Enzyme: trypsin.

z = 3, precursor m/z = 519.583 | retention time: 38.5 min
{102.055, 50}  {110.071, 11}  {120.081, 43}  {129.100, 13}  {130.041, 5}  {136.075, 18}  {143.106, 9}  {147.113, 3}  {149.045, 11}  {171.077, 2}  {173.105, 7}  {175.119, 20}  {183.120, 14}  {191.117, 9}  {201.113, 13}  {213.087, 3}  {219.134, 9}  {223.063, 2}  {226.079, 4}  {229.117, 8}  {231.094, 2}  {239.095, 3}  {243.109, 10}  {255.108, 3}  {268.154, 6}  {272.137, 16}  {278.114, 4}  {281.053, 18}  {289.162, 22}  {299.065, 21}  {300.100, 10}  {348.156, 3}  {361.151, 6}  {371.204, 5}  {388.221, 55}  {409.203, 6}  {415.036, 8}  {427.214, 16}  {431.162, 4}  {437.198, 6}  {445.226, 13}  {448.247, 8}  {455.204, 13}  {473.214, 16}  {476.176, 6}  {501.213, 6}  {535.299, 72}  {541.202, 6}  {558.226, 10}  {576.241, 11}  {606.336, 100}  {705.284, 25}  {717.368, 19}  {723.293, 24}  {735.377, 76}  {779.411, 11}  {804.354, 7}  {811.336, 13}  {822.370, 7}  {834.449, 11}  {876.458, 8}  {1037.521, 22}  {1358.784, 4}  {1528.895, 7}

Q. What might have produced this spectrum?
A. QNYSTEVEAFVNR
Estimated probability: 0.99
Not ruled out: nothing close

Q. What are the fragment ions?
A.
* 606.336 = y5
* 735.377 = y6
* 535.299 = y4
* 102.055 = imm. E
* 120.081 = imm. F
* 705.284 = b6-H2O
* 723.293 = b6
* 289.162 = y2
* 175.119 = y1
* 717.368 = y6-H2O
* 136.075 = imm. Y
* 272.137 = y2-NH3
* 834.449 = y7
* 576.241 = b5-H2O
* 243.109 = b2
* 229.117 = EV internal
* 822.370 = b7
* 804.354 = b7-H2O
* 268.154 = y4++
* 476.176 = b4-NH3
* 371.204 = y3-NH3
* 226.079 = b2-NH3
* 278.114 = NY internal
* 348.156 = EAF internal

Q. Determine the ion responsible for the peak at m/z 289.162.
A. The peak at m/z 289.162 is y2: the last 2 residues (NR), charge 1+.

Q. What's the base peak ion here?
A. m/z 606.336 is due to y5, that is, the last 5 residues (AFVNR), charge 1+.

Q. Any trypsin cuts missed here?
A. No missed sites.

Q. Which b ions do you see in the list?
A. b2, b6 and b7.